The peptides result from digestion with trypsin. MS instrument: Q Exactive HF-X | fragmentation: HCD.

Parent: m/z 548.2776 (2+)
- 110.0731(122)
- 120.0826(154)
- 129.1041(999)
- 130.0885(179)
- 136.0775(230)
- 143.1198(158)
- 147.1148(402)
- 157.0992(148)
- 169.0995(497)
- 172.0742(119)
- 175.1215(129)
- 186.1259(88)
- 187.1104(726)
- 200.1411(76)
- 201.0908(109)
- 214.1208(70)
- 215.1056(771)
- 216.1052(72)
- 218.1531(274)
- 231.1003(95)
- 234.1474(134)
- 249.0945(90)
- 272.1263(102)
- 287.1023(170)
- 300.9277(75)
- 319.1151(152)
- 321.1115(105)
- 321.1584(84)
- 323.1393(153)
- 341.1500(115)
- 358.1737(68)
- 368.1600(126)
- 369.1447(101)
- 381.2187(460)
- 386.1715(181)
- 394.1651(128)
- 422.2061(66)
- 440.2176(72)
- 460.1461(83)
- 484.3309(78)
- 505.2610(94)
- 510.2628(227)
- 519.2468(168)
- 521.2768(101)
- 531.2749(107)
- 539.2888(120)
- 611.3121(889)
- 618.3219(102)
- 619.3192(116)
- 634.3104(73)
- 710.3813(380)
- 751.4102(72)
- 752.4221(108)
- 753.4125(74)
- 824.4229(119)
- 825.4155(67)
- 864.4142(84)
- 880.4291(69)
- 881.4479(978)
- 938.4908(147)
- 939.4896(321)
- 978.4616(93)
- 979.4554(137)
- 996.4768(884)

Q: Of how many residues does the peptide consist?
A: Number of residues: 10.

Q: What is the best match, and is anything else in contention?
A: VDGNVTEYAK
Assignment confidence: 99%

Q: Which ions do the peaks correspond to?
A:
129.1041,y(1)-H2O
881.4479,y(8)
611.3121,y(5)
996.4768,y(9)
215.1056,b(2)
187.1104,a(2)
381.2187,y(3)
147.1148,y(1)
710.3813,y(6)
218.1531,y(2)
136.0775,Y immonium
510.2628,y(4)
386.1715,b(4)
130.0885,y(1)-NH3
287.1023,internal-DGN
979.4554,y(9)-NH3
394.1651,internal-TEY
368.1600,b(4)-H2O
172.0742,internal-GN
824.4229,y(7)
272.1263,b(3)
369.1447,b(4)-NH3
231.1003,internal-TE
978.4616,y(9)-H2O
186.1259,internal-NV-CO
864.4142,y(8)-NH3
200.1411,y(2)-H2O
214.1208,internal-NV